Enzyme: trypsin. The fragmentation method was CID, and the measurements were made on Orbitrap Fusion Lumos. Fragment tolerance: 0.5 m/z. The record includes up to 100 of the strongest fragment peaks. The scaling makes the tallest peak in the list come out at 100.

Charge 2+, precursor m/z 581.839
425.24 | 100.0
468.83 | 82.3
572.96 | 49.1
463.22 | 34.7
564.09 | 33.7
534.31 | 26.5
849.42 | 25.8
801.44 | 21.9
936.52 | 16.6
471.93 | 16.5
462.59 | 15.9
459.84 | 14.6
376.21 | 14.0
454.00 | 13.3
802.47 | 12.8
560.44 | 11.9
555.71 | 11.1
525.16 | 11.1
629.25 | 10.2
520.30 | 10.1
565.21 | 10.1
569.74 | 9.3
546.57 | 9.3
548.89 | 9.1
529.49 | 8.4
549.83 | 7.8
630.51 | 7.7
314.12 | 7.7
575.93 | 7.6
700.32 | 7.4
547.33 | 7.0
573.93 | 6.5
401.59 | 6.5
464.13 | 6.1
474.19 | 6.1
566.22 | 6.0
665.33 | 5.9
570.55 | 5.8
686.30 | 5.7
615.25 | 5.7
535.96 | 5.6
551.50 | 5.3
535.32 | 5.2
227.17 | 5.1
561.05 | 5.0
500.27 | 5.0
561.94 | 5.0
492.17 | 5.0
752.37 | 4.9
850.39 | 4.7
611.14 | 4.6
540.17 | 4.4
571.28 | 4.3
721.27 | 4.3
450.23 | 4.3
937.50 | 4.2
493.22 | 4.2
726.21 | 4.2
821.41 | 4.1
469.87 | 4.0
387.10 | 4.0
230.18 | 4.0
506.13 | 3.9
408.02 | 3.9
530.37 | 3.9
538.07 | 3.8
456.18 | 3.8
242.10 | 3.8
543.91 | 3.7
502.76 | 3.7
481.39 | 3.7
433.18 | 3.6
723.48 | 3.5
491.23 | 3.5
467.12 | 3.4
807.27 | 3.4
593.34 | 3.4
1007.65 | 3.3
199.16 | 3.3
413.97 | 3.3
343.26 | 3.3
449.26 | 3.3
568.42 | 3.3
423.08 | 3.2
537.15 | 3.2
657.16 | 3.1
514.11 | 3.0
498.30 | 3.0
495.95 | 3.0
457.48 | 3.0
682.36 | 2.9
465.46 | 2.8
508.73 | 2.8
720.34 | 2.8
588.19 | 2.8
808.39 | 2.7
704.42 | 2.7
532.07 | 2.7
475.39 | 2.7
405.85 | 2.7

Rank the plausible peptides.
ILSPSMASK(tmt), 0.99

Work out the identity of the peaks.
199.16: a2+
227.17: b2+
314.12: b3+
376.21: y1+
425.24: y6++
459.84: y7-H2O++
463.22: y2+
464.13: y2+ iso1
468.83: y7++
498.30: b5+
525.16: y8++
534.31: y3+
535.32: y3+ iso1
572.96: parent-H2O++
629.25: b6+
665.33: y4+
682.36: b7-H2O+
700.32: b7+
752.37: y5+
849.42: y6+
850.39: y6+ iso1
936.52: y7+
937.50: y7+ iso1

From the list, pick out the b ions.
b2, b3, b5, b6 and b7.

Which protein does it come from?
Transforming acidic coiled-coil-containing protein 3 (TACC3, Q9Y6A5), residues 69 to 77.